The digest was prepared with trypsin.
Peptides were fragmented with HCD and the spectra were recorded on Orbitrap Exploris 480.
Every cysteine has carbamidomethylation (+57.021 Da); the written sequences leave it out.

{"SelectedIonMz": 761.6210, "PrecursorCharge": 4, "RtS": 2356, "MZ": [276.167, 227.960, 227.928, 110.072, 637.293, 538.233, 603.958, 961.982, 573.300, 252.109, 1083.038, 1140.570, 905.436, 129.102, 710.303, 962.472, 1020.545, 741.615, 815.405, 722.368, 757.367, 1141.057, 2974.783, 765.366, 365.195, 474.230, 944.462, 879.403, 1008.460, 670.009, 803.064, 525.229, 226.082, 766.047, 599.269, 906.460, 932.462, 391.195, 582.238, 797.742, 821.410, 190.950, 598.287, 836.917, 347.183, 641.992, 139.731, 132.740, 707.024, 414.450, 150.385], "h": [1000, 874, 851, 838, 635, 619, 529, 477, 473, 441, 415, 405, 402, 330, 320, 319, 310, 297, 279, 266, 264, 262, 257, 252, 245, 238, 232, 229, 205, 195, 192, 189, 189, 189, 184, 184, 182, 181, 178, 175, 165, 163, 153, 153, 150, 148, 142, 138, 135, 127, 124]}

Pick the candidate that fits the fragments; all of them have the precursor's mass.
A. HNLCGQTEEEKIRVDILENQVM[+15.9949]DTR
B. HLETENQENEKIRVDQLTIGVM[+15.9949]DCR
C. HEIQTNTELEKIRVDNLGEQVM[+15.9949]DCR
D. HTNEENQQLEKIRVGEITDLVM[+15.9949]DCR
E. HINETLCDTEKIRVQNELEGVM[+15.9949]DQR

A, HNLCGQTEEEKIRVDILENQVM[+15.9949]DTR. In terms of matched b and y ions, the counts are 20 for A, 0 for B, 1 for C, 0 for D and 1 for E.

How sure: secure
Fragment ions: imm. H 110.072 | b2 252.109 | y2 276.167 | b3-H2O 347.183 | b3 365.195 | y3 391.195 | y4-CH4SO 474.230 | b4 525.229 | y4 538.233 | y14 3+ 573.300 | b5 582.238 | b15 3+ 603.958 | y5 637.293 | b6 710.303 | b18 3+ 722.368 | precursor-NH3 4+ 757.367 | y6 765.366 | b20 3+ 803.064 | y7-CH4SO 815.405 | y20 3+ 821.410 | y7 879.403 | b15 2+ 905.436 | b16 2+ 961.982 | y8 1008.460 | b18 2+ 1083.038